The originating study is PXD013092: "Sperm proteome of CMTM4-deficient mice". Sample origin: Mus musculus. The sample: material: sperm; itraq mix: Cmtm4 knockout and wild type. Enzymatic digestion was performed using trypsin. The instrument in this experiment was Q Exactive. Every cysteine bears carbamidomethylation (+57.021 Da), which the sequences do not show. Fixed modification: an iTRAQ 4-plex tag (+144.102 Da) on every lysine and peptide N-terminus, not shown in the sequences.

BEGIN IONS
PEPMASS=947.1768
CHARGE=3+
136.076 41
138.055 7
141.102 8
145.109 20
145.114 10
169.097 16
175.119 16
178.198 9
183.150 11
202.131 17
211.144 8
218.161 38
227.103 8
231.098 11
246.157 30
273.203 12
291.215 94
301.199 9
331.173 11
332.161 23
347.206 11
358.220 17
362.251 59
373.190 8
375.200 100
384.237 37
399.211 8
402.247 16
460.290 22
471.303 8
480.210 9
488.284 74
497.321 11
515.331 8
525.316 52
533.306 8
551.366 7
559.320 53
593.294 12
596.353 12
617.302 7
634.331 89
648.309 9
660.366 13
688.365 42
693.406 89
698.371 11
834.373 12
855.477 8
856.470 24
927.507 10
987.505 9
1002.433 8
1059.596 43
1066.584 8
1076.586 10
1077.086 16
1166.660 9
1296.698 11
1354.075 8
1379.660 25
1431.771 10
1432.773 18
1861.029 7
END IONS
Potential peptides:
  TELAEPIAIRPTSETVMYPAYAK [0.99]
Modifications: only the fixed ones; Explained intensity: 64%; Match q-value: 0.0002; Measured neutral mass: 2838.509 Da
Peaks accounted for:
ion	m/z
y1	291.215
y2	362.251
y3	525.316
y4	596.353
y5	693.406
y5++	347.206
y6	856.470
y7	987.505
y18++	1076.586
b1	246.157
b2	375.200
b3	488.284
b4	559.320
b5	688.365
y1-H2O	273.203
a1	218.161
a3	460.290
a5	660.366
PA-CO internal	141.102
PA internal	169.097
PI-CO internal	183.150
PI internal	211.144
EP internal	227.103
ET internal	231.098
YPA internal	332.161
PIAIR internal	551.366
immonium Y	136.076
intact tag	145.109
y18++ 13C	1077.086